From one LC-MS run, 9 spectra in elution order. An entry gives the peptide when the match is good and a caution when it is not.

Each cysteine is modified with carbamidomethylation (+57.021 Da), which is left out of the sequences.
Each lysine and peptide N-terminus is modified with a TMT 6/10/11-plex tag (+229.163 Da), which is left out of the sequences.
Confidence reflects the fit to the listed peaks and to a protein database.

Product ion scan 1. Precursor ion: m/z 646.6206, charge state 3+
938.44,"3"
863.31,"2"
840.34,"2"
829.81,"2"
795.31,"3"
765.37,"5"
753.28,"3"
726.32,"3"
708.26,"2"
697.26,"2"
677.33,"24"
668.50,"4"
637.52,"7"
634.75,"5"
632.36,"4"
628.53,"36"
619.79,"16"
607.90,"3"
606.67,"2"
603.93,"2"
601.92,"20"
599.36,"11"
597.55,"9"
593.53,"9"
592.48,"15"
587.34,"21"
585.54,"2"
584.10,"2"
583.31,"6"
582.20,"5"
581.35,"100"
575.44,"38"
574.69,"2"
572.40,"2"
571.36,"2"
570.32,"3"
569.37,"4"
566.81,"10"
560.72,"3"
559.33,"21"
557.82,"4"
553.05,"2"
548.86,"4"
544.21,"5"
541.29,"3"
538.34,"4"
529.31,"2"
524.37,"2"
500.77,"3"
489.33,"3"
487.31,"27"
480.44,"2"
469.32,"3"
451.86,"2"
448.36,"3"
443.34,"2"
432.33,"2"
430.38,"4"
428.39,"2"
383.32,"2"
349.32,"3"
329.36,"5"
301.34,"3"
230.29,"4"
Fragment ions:
487.31 → b3-H3PO4
677.33 → y12(2+)
559.33 → y5
619.79 → y11-H2O(2+)
765.37 → y7-H3PO4
557.82 → b9-H3PO4(2+)
538.34 → b8(2+)
349.32 → y3
726.32 → y6
753.28 → b5
489.33 → b8-H3PO4(2+)
500.77 → y8(2+)
938.44 → b7
795.31 → b12(2+)
863.31 → y7
432.33 → y7(2+)
Leading candidate: STS(+79.97)PAGQHHS(+79.97)PISSR
Confidence: moderate
Competing matches: S(+79.97)TSPAGQHHS(+79.97)PISSR [very weak]; ST(+79.97)SPAGQHHS(+79.97)PISSR [very weak]
From protein: Zinc finger CCCH domain-containing protein 13 (ZC3H13, Q5T200)
Protein's organism: Homo sapiens

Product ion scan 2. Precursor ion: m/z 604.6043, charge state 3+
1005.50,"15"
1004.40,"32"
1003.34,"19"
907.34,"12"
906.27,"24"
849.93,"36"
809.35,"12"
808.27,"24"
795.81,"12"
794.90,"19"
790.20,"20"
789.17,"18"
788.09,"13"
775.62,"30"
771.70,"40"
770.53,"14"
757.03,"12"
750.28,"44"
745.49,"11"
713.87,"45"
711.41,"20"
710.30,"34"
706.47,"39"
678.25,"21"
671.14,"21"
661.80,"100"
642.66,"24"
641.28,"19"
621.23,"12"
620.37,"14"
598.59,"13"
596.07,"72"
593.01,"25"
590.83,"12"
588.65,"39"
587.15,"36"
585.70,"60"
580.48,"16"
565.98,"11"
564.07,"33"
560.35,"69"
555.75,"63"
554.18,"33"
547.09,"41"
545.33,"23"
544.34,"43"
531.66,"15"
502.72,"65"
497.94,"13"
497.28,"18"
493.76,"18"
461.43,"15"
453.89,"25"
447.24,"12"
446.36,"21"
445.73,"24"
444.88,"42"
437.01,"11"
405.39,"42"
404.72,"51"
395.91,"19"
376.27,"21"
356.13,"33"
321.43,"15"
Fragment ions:
661.80 → b10-H3PO4(2+)
588.65 → b9-H3PO4(2+)
790.20 → b12(2+)
Leading candidate: IDFDS(+79.97)VSSIM(+15.99)ASSQ
Confidence: weak
Competing matches: IDFDSVSS(+79.97)IM(+15.99)ASSQ [very weak]; IDFDSVSSIM(+15.99)ASS(+79.97)Q [very weak]

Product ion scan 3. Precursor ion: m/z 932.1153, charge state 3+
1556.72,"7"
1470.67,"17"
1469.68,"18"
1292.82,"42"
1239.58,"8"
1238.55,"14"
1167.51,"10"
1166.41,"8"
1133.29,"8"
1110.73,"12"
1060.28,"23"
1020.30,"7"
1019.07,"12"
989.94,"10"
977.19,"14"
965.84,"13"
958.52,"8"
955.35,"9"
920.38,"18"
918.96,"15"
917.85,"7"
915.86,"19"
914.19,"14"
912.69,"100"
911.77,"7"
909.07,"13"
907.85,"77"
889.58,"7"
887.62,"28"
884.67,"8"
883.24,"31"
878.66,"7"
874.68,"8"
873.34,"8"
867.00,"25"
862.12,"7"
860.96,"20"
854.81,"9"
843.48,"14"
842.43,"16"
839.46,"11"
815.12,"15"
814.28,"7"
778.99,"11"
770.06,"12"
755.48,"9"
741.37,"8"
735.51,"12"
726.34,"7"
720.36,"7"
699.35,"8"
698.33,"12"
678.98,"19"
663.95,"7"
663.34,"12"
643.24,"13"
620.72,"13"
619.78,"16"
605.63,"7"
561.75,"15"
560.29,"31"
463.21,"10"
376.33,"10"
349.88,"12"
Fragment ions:
560.29 → y3
678.98 → b11(2+)
920.38 → b16(2+)
1469.68 → b12
1470.67 → b12 13C
619.78 → y9(2+)
842.43 → y5
1238.55 → y9
977.19 → b17(2+)
643.24 → y4-H3PO4 or b10(2+)
663.34 → y10(2+)
770.06 → b13-H2O(2+)
735.51 → b12(2+)
839.46 → y14(2+)
778.99 → b13(2+)
463.21 → y2
376.33 → y1
955.35 → y6
755.48 → y12(2+)
1239.58 → y9 13C
1133.29 → y20-H3PO4(2+)
1166.41 → b20(2+)
741.37 → y4
726.34 → b12-H2O(2+)
1556.72 → b13
Leading candidate: DSMNATST(+79.97)PAALSPSVLTT(+79.97)PSK
Confidence: very weak
Competing matches: DSMNAT(+79.97)STPAALSPSVLTT(+79.97)PSK [very weak]; DSMNATS(+79.97)TPAALSPSVLTT(+79.97)PSK [very weak]; DS(+79.97)MNATSTPAALSPSVLTT(+79.97)PSK [very weak]
From protein: Protein HIRA (HIRA, P54198)
Protein's organism: Homo sapiens

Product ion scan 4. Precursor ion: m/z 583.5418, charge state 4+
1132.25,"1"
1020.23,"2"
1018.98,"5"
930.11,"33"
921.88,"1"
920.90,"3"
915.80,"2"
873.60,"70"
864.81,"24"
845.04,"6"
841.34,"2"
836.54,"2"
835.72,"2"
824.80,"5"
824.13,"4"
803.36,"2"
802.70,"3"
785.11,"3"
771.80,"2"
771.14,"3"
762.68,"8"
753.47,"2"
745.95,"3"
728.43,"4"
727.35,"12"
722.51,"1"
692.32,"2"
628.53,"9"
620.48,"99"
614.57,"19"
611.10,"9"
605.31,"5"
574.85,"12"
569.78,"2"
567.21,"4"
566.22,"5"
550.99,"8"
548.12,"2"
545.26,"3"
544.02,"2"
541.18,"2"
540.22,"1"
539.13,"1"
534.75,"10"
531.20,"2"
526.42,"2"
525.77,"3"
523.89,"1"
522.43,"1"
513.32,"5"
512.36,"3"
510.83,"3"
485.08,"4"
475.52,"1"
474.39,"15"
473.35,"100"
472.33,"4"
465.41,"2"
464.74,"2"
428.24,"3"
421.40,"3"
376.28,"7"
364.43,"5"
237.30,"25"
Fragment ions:
473.35 → y2
873.60 → b14(2+)
930.11 → b15(2+)
237.30 → y2(2+)
864.81 → b14-H2O(2+) or b14-NH3(2+)
614.57 → b10-H2O(2+)
474.39 → y2 13C
727.35 → b5
628.53 → b4
762.68 → b12-H2O(2+)
376.28 → y1
845.04 → b13(2+)
513.32 → b8-H2O(2+)
728.43 → b5 13C
745.95 → y11(2+)
920.90 → b15-H2O(2+)
428.24 → b2
544.02 → y7(2+)
Leading candidate: VVEAVNSDSDS(+79.97)EFGIPK
Confidence: weak
Competing matches: VVEAVNSDS(+79.97)DSEFGIPK [weak]; VVEAVNS(+79.97)DSDSEFGIPK [very weak]
From protein: DNA topoisomerase 2-beta (TOP2B, Q02880)
Protein's organism: Homo sapiens

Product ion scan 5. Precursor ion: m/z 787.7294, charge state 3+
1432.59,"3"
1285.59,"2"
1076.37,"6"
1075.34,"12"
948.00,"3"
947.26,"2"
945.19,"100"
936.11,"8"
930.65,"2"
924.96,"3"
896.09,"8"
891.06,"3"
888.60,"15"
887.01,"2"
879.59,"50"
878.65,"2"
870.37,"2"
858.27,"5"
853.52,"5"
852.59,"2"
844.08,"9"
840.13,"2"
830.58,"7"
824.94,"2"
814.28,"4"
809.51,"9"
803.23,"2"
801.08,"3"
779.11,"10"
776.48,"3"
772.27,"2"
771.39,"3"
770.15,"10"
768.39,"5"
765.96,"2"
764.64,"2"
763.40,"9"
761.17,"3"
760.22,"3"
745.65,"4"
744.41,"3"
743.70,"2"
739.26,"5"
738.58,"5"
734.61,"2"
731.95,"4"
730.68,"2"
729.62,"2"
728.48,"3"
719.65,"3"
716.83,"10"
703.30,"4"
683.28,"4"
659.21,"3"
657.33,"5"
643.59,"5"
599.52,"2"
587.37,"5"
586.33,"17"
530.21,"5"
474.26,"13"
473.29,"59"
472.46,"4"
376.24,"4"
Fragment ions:
945.19 → b16(2+)
473.29 → y2
879.59 → b15-H2O(2+)
586.33 → y3
888.60 → b15(2+)
474.26 → y2 13C
1075.34 → b7
716.83 → b10(2+)
809.51 → b13(2+)
844.08 → b14-H2O(2+)
936.11 → b16-H2O(2+)
896.09 → b16-H3PO4(2+)
1076.37 → b7 13C
657.33 → y4
587.37 → y3 13C
703.30 → b11-H3PO4(2+)
731.95 → b12-H3PO4(2+)
376.24 → y1
1432.59 → b10
760.22 → b4
744.41 → y5
1285.59 → b9
Leading candidate: EYAS(+79.97)EGEPLFAGGSAIPK
Confidence: strong
Competing matches: EY(+79.97)ASEGEPLFAGGSAIPK [very weak]
From protein: Sex comb on midleg-like protein 2 (SCML2, Q9UQR0)
Protein's organism: Homo sapiens

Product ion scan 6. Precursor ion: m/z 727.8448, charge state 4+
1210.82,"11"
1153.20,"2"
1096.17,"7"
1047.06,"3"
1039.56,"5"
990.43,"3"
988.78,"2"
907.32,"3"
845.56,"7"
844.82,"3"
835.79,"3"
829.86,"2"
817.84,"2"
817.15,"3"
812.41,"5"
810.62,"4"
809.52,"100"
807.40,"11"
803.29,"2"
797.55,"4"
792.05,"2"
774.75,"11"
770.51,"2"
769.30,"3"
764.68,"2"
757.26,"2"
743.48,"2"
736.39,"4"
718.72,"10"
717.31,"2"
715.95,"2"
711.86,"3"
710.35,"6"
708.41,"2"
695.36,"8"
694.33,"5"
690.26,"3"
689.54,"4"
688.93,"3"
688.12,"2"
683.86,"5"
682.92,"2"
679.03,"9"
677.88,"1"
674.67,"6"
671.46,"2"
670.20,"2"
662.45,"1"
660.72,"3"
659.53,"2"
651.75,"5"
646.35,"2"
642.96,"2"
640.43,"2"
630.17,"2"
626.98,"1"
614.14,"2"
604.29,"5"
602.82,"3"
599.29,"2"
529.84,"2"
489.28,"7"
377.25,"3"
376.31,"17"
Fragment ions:
376.31 → y1
807.40 → b12-H3PO4(2+)
1210.82 → b19(2+)
718.72 → y4
489.28 → y2
1096.17 → b17(2+)
604.29 → y3
1039.56 → b16(2+)
1047.06 → b17-H3PO4(2+)
377.25 → y1 13C
990.43 → b16-H3PO4(2+)
708.41 → b10-H3PO4(2+)
1153.20 → b18(2+)
Leading candidate: GYLT(+79.97)DLNS(+79.97)M(+15.99)IPTHGGDINDIK
Confidence: weak
Competing matches: GYLT(+79.97)DLNSM(+15.99)IPT(+79.97)HGGDINDIK [very weak]; GY(+79.97)LTDLNS(+79.97)M(+15.99)IPTHGGDINDIK [very weak]; GYLTDLNS(+79.97)M(+15.99)IPT(+79.97)HGGDINDIK [very weak]
From protein: Pre-mRNA-processing factor 6 (PRPF6, O94906)
Protein's organism: Homo sapiens

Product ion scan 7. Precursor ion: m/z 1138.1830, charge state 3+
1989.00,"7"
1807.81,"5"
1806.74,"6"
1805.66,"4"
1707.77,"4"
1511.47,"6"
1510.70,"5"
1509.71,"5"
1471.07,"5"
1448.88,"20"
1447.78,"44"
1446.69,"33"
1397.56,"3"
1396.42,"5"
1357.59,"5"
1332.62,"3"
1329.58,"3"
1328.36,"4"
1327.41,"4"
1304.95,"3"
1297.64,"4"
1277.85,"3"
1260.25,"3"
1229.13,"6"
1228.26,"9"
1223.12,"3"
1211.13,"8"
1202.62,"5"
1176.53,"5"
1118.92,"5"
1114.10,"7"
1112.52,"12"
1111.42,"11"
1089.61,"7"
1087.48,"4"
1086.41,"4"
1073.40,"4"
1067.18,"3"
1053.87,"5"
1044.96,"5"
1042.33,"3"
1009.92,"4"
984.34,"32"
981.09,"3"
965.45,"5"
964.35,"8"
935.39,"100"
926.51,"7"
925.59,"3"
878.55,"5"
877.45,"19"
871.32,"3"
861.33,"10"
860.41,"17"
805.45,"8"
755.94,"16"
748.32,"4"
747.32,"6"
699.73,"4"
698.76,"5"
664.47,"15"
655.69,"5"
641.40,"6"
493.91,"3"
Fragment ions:
935.39 → y13(2+)
1446.69 → b11
984.34 → y14(2+)
860.41 → b6
664.47 → y9(2+)
861.33 → b6 13C
1228.26 → y19-H3PO4(2+) or y18(2+)
641.40 → y3
1806.74 → b14 13C
747.32 → b5
698.76 → y10-H3PO4(2+)
1509.71 → y11-H3PO4
1805.66 → b14
1086.41 → b8
1327.41 → y9
1328.36 → y9 13C
493.91 → y6(2+)
871.32 → y5
Leading candidate: MLESGLPEMNDPYVLS(+79.97)PEDDDDHQK
Confidence: very strong
Competing matches: none
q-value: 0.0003
From protein: Zinc finger protein 384 (ZNF384, Q8TF68)
Protein's organism: Homo sapiens

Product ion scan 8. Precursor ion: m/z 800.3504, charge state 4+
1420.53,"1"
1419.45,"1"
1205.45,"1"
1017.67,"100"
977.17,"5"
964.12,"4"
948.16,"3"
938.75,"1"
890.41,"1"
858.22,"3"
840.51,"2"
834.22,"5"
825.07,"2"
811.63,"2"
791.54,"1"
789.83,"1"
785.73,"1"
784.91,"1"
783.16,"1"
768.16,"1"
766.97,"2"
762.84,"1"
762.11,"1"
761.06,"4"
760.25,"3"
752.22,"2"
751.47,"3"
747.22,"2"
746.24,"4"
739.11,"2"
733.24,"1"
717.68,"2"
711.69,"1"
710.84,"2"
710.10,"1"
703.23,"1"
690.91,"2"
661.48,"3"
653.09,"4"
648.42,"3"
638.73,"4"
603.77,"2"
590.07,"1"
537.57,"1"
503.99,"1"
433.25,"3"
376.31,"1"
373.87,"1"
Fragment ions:
834.22 → y14(2+)
746.24 → y6
661.48 → b10-H3PO4(2+)
751.47 → y13-H2O(2+)
948.16 → y16(2+)
648.42 → y6-H3PO4
825.07 → y14-H2O(2+)
Leading candidate: TS(+79.97)FDQDSDVDIFPSDFPTEPPS(+79.97)LPR
Confidence: weak
Competing matches: TSFDQDS(+79.97)DVDIFPSDFPTEPPS(+79.97)LPR [very weak]; T(+79.97)SFDQDSDVDIFPSDFPTEPPS(+79.97)LPR [very weak]
From protein: DNA topoisomerase 2-beta (TOP2B, Q02880)
Protein's organism: Homo sapiens

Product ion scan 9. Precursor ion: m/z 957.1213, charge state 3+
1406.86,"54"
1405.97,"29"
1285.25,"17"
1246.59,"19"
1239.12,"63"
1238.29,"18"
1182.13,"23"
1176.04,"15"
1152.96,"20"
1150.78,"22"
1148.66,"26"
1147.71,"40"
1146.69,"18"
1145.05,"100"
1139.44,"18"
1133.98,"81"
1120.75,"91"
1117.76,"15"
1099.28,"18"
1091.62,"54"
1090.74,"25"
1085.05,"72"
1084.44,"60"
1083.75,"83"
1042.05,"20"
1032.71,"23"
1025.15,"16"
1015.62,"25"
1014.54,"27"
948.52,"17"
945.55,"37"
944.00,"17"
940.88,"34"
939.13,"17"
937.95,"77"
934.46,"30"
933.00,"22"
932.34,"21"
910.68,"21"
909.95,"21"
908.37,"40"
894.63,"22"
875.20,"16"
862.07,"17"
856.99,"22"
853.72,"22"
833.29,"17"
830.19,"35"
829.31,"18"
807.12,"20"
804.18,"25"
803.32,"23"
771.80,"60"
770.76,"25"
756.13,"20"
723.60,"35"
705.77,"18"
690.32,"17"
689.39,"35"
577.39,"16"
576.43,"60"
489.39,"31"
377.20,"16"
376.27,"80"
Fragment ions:
376.27 → y1
576.43 → y3
1147.71 → b20(2+)
689.39 → y4
489.39 → y2
1014.54 → y7-H2O
1182.13 → b21-H2O(2+)
803.32 → b14-H2O(2+)
1032.71 → y7
756.13 → b5
1042.05 → b19-H3PO4(2+)
1246.59 → y9
690.32 → y4 13C
377.20 → y1 13C
577.39 → y3 13C
Leading candidate: SAS(+79.97)SNS(+79.97)AEAGGDTVTLDDILSLK
Confidence: very weak
Competing matches: SASS(+79.97)NS(+79.97)AEAGGDTVTLDDILSLK [very weak]; SAS(+79.97)SNSAEAGGDT(+79.97)VTLDDILSLK [very weak]; SASS(+79.97)NSAEAGGDT(+79.97)VTLDDILSLK [very weak]

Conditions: The origin of the sample is Homo sapiens. The study examines how short (3 h) amino acid withdrawal remodels the phosphoproteome of cytosolic and nuclear fractions of HEK293T cells. Fractionated samples from fed and starved cells were combined by TMT labelling, enriched for phosphopeptides and split into high-pH fractions. Sample details: strain: HEK293T; material: cells; extract: phosphopeptide enrichment (Fe-NTA); fraction: 5. Digestion was done with trypsin. These are CID spectra acquired on Orbitrap Fusion Lumos. Low-resolution MS/MS; allow 0.5 m/z on fragment masses.